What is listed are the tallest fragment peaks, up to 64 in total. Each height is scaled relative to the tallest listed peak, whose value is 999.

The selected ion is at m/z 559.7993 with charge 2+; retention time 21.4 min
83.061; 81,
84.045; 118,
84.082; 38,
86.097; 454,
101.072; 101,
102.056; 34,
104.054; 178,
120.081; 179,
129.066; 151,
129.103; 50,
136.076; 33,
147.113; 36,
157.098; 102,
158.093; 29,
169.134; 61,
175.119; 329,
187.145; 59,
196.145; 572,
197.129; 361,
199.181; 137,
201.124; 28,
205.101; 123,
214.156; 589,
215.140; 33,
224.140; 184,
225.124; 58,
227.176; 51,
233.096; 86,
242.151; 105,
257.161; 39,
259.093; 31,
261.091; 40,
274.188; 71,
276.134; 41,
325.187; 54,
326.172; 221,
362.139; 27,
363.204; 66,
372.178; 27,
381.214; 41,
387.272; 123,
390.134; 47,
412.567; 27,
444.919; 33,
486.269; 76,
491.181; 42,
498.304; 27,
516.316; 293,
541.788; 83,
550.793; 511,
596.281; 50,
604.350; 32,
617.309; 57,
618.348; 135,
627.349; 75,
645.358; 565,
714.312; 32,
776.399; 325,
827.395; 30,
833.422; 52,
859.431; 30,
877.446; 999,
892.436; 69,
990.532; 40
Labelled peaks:
- imm E-H2O, 84.045
- imm L/I, 86.097
- a1, 101.072
- imm E, 102.056
- imm M, 104.054
- y1-NH3, 158.093
- y1, 175.119
- int. IT-CO, 187.145
- int. IT-H2O, 197.129
- int. TM-CO, 205.101
- a2, 214.156
- int. IT, 215.140
- b2-H2O, 224.140
- b2-NH3, 225.124
- int. TM, 233.096
- b2, 242.151
- y2-NH3, 257.161
- int. EE, 259.093
- int. ME, 261.091
- y2, 274.188
- b3-H2O, 325.187
- b3-NH3, 326.172
- int. TME, 362.139
- int. EEL, 372.178
- y3, 387.272
- int. MEE, 390.134
- int. TMEE, 491.181
- y4-H2O, 498.304
- y4, 516.316
- parent-H2O++, 550.793
- y5-H2O, 627.349
- y5, 645.358
- b6-H2O, 714.312
- y6, 776.399
- b7-H2O, 827.395
- y7-H2O, 859.431
- y7, 877.446
- y8, 990.532
Proposed peptide: QITMEELVR
Certainty: 99%
Alternative assignments: n/a
Modifications: none | Molecular formula: C47H83N13O16S | Error: +3.5 ppm | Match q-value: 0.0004 | Protein: Plectin (PLEC, Q15149) | Order not fixed by the main ion series: none

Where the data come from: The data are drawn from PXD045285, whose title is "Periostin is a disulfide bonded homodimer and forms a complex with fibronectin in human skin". The sample under study is from Homo sapiens. Sample conditions: material: skin; fraction: upper gel band. Cleavage enzyme: trypsin. Tandem mass spectra were obtained on Orbitrap Eclipse by means of HCD fragmentation.